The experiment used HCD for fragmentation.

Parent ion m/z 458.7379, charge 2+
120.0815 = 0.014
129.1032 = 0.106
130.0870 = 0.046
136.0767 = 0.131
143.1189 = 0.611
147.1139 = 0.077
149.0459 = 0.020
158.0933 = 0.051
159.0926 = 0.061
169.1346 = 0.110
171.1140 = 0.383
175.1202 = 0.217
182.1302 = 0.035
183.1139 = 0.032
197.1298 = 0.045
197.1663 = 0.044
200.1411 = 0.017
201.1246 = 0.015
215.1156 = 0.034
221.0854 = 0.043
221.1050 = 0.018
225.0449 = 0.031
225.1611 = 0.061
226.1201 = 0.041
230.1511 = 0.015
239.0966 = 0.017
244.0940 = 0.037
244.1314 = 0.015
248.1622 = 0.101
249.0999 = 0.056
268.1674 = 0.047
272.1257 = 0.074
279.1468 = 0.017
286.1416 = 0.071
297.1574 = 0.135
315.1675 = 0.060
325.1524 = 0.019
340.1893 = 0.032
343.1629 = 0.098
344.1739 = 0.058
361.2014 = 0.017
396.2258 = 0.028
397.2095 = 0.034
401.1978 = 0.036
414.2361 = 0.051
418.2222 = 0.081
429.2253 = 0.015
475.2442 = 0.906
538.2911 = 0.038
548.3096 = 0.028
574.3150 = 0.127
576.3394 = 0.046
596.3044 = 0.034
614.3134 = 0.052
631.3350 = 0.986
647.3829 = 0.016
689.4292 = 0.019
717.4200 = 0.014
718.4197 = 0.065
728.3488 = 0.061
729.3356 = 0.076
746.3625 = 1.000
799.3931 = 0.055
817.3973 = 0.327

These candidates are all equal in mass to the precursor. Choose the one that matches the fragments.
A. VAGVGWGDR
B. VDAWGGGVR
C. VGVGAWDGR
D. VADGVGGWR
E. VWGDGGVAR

Choose D, VADGVGGWR. b and y ion matches: 4 for A, 4 for B, 2 for C, 11 for D and 2 for E.

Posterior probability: 99%
Ion assignments: a2 at 143.1189, y1-NH3 at 158.0933, W immonium at 159.0926, b2 at 171.1140, y1 at 175.1202, internal ADG at 244.0940, internal DGV at 272.1257, y5-NH3^2 at 279.1468, b3 at 286.1416, a4 at 315.1675, b4-H2O at 325.1524, b4 at 343.1629, y2-NH3 at 344.1739, y2 at 361.2014, y3-NH3 at 401.1978, y3 at 418.2222, y4 at 475.2442, y5 at 574.3150, y6-NH3 at 614.3134, y6 at 631.3350, y7-H2O at 728.3488, y7-NH3 at 729.3356, y7 at 746.3625, y8-H2O at 799.3931, y8 at 817.3973